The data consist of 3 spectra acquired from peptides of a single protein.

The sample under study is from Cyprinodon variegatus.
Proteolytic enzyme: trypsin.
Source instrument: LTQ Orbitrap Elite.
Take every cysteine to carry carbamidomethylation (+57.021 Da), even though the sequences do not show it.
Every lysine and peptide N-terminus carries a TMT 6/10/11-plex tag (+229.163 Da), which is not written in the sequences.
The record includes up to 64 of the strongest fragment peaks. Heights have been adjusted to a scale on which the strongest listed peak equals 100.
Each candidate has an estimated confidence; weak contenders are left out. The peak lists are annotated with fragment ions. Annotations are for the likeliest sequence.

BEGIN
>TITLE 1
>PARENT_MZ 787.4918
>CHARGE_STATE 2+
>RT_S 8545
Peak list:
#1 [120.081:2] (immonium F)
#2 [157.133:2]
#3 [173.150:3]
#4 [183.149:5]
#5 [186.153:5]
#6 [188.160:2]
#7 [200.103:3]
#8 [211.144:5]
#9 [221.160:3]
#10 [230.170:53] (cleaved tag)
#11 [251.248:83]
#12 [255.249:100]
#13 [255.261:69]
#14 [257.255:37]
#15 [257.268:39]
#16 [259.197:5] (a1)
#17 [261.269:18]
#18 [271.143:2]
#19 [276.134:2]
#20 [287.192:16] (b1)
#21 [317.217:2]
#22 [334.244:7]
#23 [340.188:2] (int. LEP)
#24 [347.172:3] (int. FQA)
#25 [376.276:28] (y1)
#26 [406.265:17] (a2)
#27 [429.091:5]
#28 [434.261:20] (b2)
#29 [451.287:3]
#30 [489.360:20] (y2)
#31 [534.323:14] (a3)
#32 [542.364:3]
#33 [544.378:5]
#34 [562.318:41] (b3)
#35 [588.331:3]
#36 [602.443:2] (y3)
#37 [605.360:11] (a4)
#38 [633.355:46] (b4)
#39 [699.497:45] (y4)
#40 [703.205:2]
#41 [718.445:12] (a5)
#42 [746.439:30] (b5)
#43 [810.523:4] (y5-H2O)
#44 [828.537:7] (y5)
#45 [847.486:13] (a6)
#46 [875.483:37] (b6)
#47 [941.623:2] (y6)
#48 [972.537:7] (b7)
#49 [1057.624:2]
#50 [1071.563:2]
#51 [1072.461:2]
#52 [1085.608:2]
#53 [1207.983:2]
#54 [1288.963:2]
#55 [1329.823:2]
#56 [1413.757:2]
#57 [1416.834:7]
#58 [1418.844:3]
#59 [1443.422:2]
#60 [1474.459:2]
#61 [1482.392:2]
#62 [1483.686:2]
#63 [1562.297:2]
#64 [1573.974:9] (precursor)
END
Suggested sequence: GFQALEPILK
ID confidence: 99%

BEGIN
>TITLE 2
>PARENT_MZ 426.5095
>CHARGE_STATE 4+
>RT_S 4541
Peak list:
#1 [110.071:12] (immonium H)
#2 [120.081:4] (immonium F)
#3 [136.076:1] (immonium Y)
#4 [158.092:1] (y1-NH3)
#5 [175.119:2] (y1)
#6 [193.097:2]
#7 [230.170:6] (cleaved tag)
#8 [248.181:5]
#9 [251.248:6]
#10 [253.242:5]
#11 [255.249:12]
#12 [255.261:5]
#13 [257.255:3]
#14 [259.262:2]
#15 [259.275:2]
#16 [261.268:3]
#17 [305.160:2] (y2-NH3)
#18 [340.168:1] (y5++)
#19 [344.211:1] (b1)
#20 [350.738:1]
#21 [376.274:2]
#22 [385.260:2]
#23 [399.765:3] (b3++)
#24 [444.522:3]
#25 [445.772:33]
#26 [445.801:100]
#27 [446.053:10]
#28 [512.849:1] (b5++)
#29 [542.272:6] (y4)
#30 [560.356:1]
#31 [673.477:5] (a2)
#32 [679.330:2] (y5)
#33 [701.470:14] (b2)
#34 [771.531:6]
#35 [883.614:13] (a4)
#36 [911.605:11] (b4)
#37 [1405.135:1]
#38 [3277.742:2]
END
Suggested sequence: NKPILHGYFR
ID confidence: 99%

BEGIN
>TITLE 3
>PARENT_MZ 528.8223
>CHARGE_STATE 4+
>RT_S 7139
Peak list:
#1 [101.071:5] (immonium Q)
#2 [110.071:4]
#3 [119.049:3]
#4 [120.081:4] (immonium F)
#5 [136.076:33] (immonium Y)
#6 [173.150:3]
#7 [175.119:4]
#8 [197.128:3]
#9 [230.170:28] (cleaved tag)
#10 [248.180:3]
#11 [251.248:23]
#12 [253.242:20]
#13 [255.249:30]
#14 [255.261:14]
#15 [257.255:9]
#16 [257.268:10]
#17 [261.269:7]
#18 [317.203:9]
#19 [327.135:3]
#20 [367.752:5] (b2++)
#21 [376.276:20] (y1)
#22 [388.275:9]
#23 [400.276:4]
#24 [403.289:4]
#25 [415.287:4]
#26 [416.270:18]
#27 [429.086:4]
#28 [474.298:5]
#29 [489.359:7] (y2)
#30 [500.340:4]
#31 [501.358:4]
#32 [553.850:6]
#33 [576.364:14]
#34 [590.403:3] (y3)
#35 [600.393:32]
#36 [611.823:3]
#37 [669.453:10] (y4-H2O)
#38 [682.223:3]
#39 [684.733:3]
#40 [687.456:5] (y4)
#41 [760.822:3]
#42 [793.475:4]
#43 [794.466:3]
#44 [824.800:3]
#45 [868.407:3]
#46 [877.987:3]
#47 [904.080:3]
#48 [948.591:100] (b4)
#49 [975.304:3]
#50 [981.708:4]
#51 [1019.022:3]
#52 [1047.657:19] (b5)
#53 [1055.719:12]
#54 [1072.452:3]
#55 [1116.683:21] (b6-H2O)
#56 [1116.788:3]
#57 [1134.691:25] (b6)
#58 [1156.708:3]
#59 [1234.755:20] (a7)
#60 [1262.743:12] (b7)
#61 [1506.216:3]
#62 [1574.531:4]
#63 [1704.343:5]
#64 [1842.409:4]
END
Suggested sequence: FKVDVSQYPTIK
ID confidence: 99%

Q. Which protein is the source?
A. Maleylacetoacetate isomerase (A0A3Q2EJS9).

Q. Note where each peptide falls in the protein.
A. NKPILHGYFR (5-14), GFQALEPILK (138-147), FKVDVSQYPTIK (176-187).

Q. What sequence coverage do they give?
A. 32 of the 216 residues, or 15%.